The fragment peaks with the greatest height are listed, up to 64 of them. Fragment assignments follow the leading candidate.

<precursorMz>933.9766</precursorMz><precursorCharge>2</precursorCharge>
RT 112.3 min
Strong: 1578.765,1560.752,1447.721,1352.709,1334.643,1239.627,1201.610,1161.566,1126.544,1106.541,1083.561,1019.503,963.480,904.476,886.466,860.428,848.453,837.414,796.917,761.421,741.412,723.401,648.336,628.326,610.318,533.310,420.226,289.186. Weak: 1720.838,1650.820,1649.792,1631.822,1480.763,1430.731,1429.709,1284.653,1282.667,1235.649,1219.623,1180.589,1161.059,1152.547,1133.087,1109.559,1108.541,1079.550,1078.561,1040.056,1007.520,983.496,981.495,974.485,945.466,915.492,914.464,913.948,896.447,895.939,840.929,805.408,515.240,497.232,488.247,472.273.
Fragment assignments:
  289.186 y3 +AAK
  420.226 y4 +M
  533.310 y5 +L
  648.336 y6 +D
  761.421 y7 +L
  848.453 y8 +S
  963.480 y9 +D
  1126.544 y10 +Y
  1239.627 y11 +L
  1352.709 y12 +I
  1480.763 y13 +Q
  805.408 y14++ +E
  840.929 y15++ +A
  515.240 b5
  628.326 b6 +I
  741.412 b7 +L
  904.476 b8 +Y
  1019.503 b9 +D
  1106.541 b10 +S
  1219.623 b11 +L
  1334.643 b12 +D
  1447.721 b13 +L
  1578.765 b14 +M
  1649.792 b15 +A
  1720.838 b16 +A
  945.466 y9-H2O
  1108.541 y10-H2O
  497.232 b5-H2O
  610.318 b6-H2O
  723.401 b7-H2O
  886.466 b8-H2O
  1201.610 b11-H2O
  1429.709 b13-H2O
  1560.752 b14-H2O
Shortlist:
1. SVAEQILYDSLDLMAAK	99%
PTMs: none
Formula: C82H135N19O28S
Theoretical neutral mass: 1865.9445 Da
Precursor mass error: -3.1 ppm
Explained intensity: 80%
Observed mass: 1865.939 Da
Order not fixed by the main ion series: S1-V2

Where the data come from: Peptides were produced with trypsin as the protease. MS instrument: LTQ Orbitrap Velos | fragmentation: CID.